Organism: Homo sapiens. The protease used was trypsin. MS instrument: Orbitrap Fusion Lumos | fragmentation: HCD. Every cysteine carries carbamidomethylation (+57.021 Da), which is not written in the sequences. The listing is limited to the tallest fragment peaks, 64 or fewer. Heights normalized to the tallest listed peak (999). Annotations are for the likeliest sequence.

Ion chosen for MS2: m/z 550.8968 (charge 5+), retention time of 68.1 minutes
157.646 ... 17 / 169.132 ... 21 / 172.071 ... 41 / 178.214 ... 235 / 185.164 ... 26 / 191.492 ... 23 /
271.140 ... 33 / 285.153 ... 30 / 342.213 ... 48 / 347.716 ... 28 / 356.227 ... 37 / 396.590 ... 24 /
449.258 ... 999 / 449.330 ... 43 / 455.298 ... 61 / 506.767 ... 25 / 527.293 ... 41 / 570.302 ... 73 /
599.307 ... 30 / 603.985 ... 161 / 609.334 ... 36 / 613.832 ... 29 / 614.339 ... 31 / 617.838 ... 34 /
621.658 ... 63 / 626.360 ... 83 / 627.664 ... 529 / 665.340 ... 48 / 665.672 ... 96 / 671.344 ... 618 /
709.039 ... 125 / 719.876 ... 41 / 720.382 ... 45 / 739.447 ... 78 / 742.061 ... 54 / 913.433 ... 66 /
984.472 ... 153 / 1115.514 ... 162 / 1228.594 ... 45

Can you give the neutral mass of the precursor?
(m/z − 1.00728) × 5 = 2749.448 Da.

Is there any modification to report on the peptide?
Yes; a diglycine remnant of ubiquitin on K4.

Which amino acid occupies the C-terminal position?
Arginine, symbol R.

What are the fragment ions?
172.07 = b2; 285.15 = b3; 342.21 = int. K(gg)V; 356.23 = int. IK(gg); 449.26 = y8++; 455.30 = int. IK(gg)V; 506.77 = y9++; 527.29 = b4; 570.30 = y15+++; 599.31 = y5-NH3; 603.99 = y16+++; 609.33 = b5-NH3; 613.83 = y11++; 614.34 = y11++ iso1; 626.36 = b5; 627.66 = y17+++; 671.34 = y12++; 709.04 = y19+++; 719.88 = y13++; 720.38 = y13++ iso1; 739.45 = b6; 742.06 = y20+++

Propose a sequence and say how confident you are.
GNIK(gg)VLMATNRPDTLDPALMRPGR
Confidence in the match: secure, 99%

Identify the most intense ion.
mz=449.258; ion=y8++; description=the last 8 residues (PALMRPGR), charge 2+

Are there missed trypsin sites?
No missed sites.